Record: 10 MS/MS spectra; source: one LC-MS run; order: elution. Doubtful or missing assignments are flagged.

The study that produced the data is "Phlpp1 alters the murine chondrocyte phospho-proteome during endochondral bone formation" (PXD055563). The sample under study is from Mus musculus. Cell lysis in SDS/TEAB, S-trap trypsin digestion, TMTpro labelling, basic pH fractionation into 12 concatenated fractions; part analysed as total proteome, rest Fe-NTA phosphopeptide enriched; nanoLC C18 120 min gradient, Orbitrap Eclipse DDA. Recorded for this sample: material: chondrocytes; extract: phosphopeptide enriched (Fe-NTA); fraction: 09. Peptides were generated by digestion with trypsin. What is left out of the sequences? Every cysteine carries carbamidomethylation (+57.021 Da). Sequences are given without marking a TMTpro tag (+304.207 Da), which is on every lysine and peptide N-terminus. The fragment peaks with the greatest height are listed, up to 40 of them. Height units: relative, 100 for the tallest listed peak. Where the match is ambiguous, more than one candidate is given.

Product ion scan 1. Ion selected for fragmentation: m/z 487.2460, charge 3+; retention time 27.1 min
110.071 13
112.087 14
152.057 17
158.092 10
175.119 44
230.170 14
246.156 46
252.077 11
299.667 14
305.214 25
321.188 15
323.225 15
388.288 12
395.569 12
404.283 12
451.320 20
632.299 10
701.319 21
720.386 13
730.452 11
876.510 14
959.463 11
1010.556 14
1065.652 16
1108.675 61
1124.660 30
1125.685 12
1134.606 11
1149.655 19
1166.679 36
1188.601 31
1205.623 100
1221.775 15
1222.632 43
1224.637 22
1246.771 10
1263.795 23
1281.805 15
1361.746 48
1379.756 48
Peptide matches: {"VTRS(+79.97)QEEAR": "good", "VT(+79.97)RSQEEAR": "speculative"}
The site of the modification is ambiguous.
Modifications: phosphorylation on S4; Intensity explained: 21%; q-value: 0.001
Peak labels (best match):
mz,ion
112.087,immonium R-NH3
158.092,y1-NH3
175.119,y1
246.156,y2
305.214,tag ion
404.283,b1
632.299,y5
701.319,y6-H3PO4
730.452,b4-H3PO4

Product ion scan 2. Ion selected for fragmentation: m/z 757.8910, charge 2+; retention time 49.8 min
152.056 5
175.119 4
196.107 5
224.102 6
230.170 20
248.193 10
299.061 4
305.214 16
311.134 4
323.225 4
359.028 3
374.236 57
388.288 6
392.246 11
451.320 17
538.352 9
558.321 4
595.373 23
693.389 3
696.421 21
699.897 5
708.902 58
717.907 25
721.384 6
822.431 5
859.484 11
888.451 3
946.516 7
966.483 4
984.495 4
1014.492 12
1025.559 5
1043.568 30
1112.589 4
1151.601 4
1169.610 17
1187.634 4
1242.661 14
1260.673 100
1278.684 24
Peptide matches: {"S(+79.97)PSYTGSK": "firm"}
Modifications: phosphorylation on S1; Intensity explained: 37%; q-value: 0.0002
Peak labels:
mz,ion
305.214,tag ion
451.320,y1
538.352,y2
558.321,b3-H3PO4
595.373,y3
696.421,y4
708.902,p-H3PO4^2
721.384,b4-H3PO4
822.431,b5-H3PO4
859.484,y5
946.516,y6
966.483,b7-H3PO4
1025.559,y7-H2O
1043.568,y7

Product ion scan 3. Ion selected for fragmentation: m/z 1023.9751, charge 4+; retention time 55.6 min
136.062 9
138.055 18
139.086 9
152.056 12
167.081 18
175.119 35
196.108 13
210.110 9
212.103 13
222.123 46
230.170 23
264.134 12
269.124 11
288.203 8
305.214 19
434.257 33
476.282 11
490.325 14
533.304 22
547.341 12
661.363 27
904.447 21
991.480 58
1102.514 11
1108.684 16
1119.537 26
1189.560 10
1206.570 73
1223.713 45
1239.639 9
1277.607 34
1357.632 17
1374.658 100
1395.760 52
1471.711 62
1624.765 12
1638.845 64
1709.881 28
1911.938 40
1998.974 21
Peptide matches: {"EIKEDGDQDASDSPNGSTS(+79.97)PPASQSNEQGSTLR": "fair", "EIKEDGDQDASDSPNGS(+79.97)TSPPASQSNEQGSTLR": "speculative", "EIKEDGDQDASDSPNGST(+79.97)SPPASQSNEQGSTLR": "speculative"}
The site of the modification is ambiguous.
Peak labels (best match):
mz,ion
175.119,y1
212.103,int. PN
269.124,int. PNG
288.203,y2
305.214,tag ion
434.257,b1
476.282,y4
490.325,b3^2
533.304,y5
547.341,b2
661.363,y6
904.447,y8
991.480,y9
1102.514,y10-NH3
1108.684,b4
1119.537,y10
1206.570,y11
1223.713,b5
1277.607,y12
1357.632,y13-NH3
1374.658,y13
1395.760,b7
1471.711,y14
1638.845,b9
1709.881,b10
1911.938,b12
1998.974,b13

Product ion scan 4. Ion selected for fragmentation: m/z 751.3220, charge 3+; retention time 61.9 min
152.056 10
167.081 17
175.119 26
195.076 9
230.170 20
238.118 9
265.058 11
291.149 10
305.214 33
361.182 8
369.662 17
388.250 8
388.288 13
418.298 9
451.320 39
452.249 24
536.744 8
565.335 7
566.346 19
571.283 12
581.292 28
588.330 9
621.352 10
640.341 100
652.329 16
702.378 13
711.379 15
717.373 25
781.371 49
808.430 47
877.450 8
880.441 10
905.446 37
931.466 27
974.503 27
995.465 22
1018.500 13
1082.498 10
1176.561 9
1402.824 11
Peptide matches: {"M(+15.99)EAEVDSPS(+79.97)PAPS(+79.97)LGER": "firm"}
Modifications: oxidation on M1, phosphorylation on S9 and phosphorylation on S13; Intensity explained: 63%; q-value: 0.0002
Peak labels:
mz,ion
175.119,y1
265.058,int. PS(+79.97)
305.214,tag ion
361.182,y3
369.662,y6^2
452.249,b1
536.744,y10-H3PO4^2
581.292,b2
588.330,b3-CH4SO
640.341,y6-H3PO4
652.329,b3
711.379,y7-H3PO4
717.373,b4-CH4SO
781.371,b4
808.430,y8-H3PO4
880.441,b5
931.466,b6-CH4SO
995.465,b6
1018.500,b7-CH4SO
1082.498,b7

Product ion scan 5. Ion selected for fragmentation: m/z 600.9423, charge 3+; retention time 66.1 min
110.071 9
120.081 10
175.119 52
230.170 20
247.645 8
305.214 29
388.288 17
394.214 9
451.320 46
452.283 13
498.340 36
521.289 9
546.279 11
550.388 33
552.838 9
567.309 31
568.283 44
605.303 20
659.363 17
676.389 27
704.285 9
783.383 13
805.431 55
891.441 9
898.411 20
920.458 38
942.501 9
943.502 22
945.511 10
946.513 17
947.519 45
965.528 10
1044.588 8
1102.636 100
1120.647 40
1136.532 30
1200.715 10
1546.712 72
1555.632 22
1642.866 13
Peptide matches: {"FDTDDELS(+79.97)YRR": "firm"}
Modifications: phosphorylation on S8; Intensity explained: 37%; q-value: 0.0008
Peak labels:
mz,ion
120.081,immonium F
175.119,y1
247.645,y3^2
305.214,tag ion
452.283,b1
567.309,b2
568.283,p-H3PO4^3
676.389,y5-H3PO4
783.383,b4
805.431,y6-H3PO4
898.411,b5
920.458,y7-H3PO4
1136.532,y9-H3PO4

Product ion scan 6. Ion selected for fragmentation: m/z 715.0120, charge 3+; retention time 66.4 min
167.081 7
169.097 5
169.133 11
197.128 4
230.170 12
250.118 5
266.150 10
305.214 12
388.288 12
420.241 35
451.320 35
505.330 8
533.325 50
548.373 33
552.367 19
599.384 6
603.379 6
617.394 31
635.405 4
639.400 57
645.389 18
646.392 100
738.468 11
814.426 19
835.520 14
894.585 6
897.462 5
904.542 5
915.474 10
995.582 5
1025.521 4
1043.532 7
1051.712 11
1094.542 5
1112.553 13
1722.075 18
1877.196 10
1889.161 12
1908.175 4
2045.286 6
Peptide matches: {"DIPS(+79.97)DTQS(+79.97)PVSTK": "good", "DIPSDT(+79.97)QS(+79.97)PVSTK": "speculative"}
The site of the modification is ambiguous.
Modifications: phosphorylation on S4 and phosphorylation on S8; Intensity explained: 46%
Peak labels (best match):
mz,ion
169.133,int. PV-CO
197.128,int. PV
305.214,tag ion
420.241,b1
451.320,y1
505.330,a2
533.325,b2
552.367,y2
639.400,y3
738.468,y4
814.426,b5-H3PO4
835.520,y5
904.542,y6-H3PO4
915.474,b6-H3PO4
1043.532,b7-H3PO4

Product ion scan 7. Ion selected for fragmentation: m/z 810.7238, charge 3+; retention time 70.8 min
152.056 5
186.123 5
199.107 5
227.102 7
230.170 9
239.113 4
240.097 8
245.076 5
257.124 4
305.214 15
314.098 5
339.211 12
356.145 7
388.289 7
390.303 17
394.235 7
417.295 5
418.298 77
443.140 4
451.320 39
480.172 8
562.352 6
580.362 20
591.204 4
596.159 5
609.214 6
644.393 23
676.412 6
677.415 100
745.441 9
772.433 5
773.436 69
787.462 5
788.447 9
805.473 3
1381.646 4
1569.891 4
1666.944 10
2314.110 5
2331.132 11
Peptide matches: {"LPEEPS(+79.97)SEDEQQPEK": "tentative", "LPEEPSS(+79.97)EDEQQPEK": "tentative"}
The site of the modification is ambiguous.
Peak labels (best match):
mz,ion
199.107,int. PE-CO
227.102,int. PE
245.076,int. ED
257.124,int. QQ
305.214,tag ion
339.211,y3^2
356.145,int. PEE
390.303,a1
394.235,y4-H2O^2
418.298,b1
451.320,y1
562.352,y2-H2O
580.362,y2
596.159,int. PS(+79.97)SED
644.393,b3
677.415,y3
745.441,a4
773.436,b4
787.462,y4-H2O
788.447,y4-NH3
805.473,y4

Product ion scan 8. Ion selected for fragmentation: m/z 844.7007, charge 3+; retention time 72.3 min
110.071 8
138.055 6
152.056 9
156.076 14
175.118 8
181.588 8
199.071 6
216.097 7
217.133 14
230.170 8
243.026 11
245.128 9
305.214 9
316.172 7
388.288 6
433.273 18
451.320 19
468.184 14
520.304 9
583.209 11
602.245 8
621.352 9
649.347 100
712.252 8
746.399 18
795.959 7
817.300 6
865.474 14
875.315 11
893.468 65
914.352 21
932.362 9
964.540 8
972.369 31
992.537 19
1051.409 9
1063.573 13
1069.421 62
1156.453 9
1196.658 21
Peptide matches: {"QSEPFVASQSPPYEDGS(+79.97)ADH": "firm"}
Modifications: phosphorylation on S17; Intensity explained: 75%
Peak labels:
mz,ion
110.071,immonium H
156.076,y1
216.097,int. SQ
217.133,int. PF-CO
245.128,int. PF
305.214,tag ion
433.273,b1
468.184,y5-H3PO4
520.304,b2
583.209,y6-H3PO4
602.245,int. PPYED
621.352,a3
649.347,b3
712.252,y7-H3PO4
746.399,b4
865.474,a5
875.315,y8-H3PO4
893.468,b5
964.540,a6
972.369,y9-H3PO4
992.537,b6
1063.573,b7
1069.421,y10-H3PO4
1156.453,y11-H3PO4

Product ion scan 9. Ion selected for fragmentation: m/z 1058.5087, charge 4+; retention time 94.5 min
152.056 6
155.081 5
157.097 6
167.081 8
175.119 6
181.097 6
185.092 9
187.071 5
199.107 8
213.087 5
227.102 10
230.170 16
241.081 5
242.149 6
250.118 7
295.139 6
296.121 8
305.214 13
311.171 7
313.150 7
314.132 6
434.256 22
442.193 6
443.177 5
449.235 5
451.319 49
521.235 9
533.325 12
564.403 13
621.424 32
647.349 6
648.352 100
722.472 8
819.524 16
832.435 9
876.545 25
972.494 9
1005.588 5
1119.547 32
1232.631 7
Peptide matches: {"EVDPSTGELQS(+79.97)LQM(+15.99)PESEGPSSLDPSQEGPTGLK": "speculative", "EVDPSTGELQSLQM(+15.99)PES(+79.97)EGPSSLDPSQEGPTGLK": "speculative", "EVDPSTGELQSLQM(+15.99)PESEGPS(+79.97)SLDPSQEGPTGLK": "speculative", "EVDPSTGELQSLQM(+15.99)PESEGPSS(+79.97)LDPSQEGPTGLK": "speculative"}
The site of the modification is ambiguous.
Peak labels (best match):
mz,ion
155.081,int. GP
157.097,int. PS-CO
167.081,int. PS-H2O
181.097,int. PT-H2O
185.092,int. PS
187.071,int. GE
199.107,int. PT
213.087,int. DP
227.102,int. PE
242.149,int. LQ
295.139,int. PSQ-H2O
296.121,int. PES-H2O
305.214,tag ion
313.150,int. PSQ
314.132,int. PES
434.256,b1
442.193,int. PSQE
443.177,int. PESE
451.319,y1
533.325,b2
564.403,y2
621.424,y3
648.352,b3
722.472,y4
819.524,y5
832.435,b5
876.545,y6
972.494,b7-H2O
1005.588,y7
1119.547,b8
1232.631,b9

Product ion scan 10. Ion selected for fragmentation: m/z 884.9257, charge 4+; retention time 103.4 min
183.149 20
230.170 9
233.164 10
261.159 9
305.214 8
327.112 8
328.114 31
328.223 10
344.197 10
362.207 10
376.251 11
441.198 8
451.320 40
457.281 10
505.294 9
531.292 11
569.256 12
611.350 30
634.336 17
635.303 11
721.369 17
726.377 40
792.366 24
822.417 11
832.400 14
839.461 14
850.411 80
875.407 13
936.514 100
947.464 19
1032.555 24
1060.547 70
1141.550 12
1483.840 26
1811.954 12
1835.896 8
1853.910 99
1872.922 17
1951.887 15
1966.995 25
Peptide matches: {"AEESEPLPSCPGS(+79.97)PPLPDDLQPLDCK": "fair", "AEESEPLPS(+79.97)CPGSPPLPDDLQPLDCK": "speculative"}
The site of the modification is ambiguous.
Peak labels (best match):
mz,ion
305.214,tag ion
328.114,int. PDD
376.251,b1
441.198,int. LPDD
451.320,y1
505.294,b2
569.256,int. PDDLQ
611.350,y2
634.336,b3
635.303,int. PPLPDD
721.369,b4
726.377,y3
822.417,a5
832.400,b5-H2O
839.461,y4
850.411,b5
936.514,y5
947.464,b6
1032.555,a7
1060.547,b7
1141.550,y18-H3PO4^2
1811.954,y13